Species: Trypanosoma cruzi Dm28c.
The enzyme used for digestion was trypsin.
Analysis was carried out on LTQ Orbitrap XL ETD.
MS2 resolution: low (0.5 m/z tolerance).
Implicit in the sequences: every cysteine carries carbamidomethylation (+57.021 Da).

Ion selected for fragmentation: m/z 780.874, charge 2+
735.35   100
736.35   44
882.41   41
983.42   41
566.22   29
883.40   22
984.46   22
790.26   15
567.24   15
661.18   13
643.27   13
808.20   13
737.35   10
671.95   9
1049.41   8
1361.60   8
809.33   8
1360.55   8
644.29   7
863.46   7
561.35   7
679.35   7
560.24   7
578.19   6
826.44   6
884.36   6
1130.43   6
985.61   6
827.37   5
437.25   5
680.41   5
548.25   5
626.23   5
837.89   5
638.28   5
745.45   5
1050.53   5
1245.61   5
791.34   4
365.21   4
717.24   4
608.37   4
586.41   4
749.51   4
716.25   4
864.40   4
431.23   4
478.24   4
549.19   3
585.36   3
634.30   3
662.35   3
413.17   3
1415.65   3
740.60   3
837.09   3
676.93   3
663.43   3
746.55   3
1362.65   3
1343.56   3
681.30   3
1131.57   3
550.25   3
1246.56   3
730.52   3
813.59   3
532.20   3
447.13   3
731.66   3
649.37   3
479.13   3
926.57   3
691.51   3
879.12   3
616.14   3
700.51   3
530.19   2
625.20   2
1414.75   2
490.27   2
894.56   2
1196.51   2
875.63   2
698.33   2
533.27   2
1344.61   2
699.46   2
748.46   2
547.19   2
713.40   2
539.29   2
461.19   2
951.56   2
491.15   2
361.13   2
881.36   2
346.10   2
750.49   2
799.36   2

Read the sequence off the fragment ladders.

Precursor m/z = 780.874, charge = 2+, neutral mass = 1559.733 Da.

From a start of water plus a proton (19.018), the y ions read from the C-terminal end:
y(n) 365.21: +346.19 = possibly C(+57.02) + W
y(n) 478.24: +113.03 = L/I
y(n) 638.28: +160.04 = C(+57.02)
y(n) 735.35: +97.07 = P
y(n) 882.41: +147.06 = F
y(n) 983.42: +101.01 = T
y(n) 1245.61: +262.19 = possibly D + F, or D + M(+15.99), or M + M, or V + Y
y(n) 1360.55: +114.94 = D
Interval from the last y ion to the full peptide (MH+): 200.19 = possibly A + E, or L/I + S, or T + V

Here is the b series, read from the N-terminus and starting from a proton (1.007):
b(n) 431.23: +430.22 = an unresolved gap
b(n) 578.19: +146.96 = F
b(n) 679.35: +101.16 = T
b(n) 826.44: +147.09 = F
b(n) 1196.51: +370.07 = an unresolved gap
How far from the last b ion to MH+ minus water? 346.22 = possibly C(+57.02) + W

Joining the ladders at b 431.23 and y 1245.61: 115.09 = D

The steps fix <gap 200.19>DDFTFPCL<gap 346.19>, where a mass stands for residues that they leave open. Any L could be I.

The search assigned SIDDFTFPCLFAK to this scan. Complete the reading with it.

The gap of 200.19 is SI, calculated 200.116.
The gap of 346.19 is FAK, calculated 346.200.
Whole peptide: calculated 1559.733 Da, measured 1559.733.

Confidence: 99%
Peaks accounted for: 365.21 y3+ | 413.17 b4-H2O+ | 431.23 b4+ | 461.19 y4-NH3+ | 478.24 y4+ | 560.24 b5-H2O+ | 566.22 y9++ | 578.19 b5+ | 638.28 y5+ | 661.18 b6-H2O+ | 662.35 b6-H2O+ iso1 | 671.95 y11-H2O++ | 679.35 b6+ | 735.35 y6+ | 736.35 y6+ iso1 | 808.20 b7-H2O+ | 809.33 b7-H2O+ iso1 | 826.44 b7+ | 882.41 y7+ | 883.40 y7+ iso1 | 983.42 y8+ | 984.46 y8+ iso1 | 1196.51 b10+ | 1245.61 y10+ | 1246.56 y10+ iso1 | 1360.55 y11+ | 1361.60 y11+ iso1